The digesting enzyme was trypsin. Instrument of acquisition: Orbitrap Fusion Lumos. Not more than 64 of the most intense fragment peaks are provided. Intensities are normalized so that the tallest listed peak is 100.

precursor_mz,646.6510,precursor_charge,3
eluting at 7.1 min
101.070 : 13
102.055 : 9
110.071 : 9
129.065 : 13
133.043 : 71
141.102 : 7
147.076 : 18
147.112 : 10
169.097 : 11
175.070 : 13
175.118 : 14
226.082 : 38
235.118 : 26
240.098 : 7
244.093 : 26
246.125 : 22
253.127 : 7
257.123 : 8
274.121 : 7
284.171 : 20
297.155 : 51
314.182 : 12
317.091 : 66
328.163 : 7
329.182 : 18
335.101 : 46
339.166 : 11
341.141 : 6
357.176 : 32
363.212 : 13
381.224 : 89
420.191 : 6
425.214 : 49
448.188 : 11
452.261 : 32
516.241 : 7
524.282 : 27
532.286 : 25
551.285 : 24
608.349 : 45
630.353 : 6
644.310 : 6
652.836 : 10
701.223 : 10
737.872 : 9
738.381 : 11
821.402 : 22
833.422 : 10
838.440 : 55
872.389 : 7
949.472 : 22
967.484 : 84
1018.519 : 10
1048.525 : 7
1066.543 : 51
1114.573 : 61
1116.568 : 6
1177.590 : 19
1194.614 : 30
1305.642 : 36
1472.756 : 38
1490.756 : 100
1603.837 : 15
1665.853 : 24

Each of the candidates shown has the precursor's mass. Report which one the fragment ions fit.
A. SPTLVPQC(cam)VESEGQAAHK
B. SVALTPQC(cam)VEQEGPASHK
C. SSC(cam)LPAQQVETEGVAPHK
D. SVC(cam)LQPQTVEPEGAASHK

Option C: SSC(cam)LPAQQVETEGVAPHK.

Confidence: secure, 99%
Explained peaks:
mz,ion
101.07,Imm-Q
102.06,Imm-E
110.07,Imm-H
133.04,Imm-C(cam)
141.10,PA-CO internal
147.08,a2
147.11,y1
169.10,PA internal
175.07,b2
235.12,PH internal
246.13,C(cam)L-CO internal
257.12,QQ internal
274.12,C(cam)L internal
284.17,y2
297.16,PAQ internal
317.09,b3-H2O
328.16,AQQ internal
335.10,b3
339.17,QVE-H2O internal
357.18,QVE internal
363.21,y3-H2O
381.22,y3
420.19,a4
425.21,PAQQ internal
448.19,b4
452.26,y4
524.28,PAQQV internal
608.35,y6
652.84,y12-H2O²⁺
838.44,y8
872.39,b8
949.47,y9-H2O
967.48,y9
1066.54,y10
1177.59,y11-NH3
1194.61,y11
1305.64,y12-NH3
1472.76,y14-H2O
1490.76,y14
1603.84,y15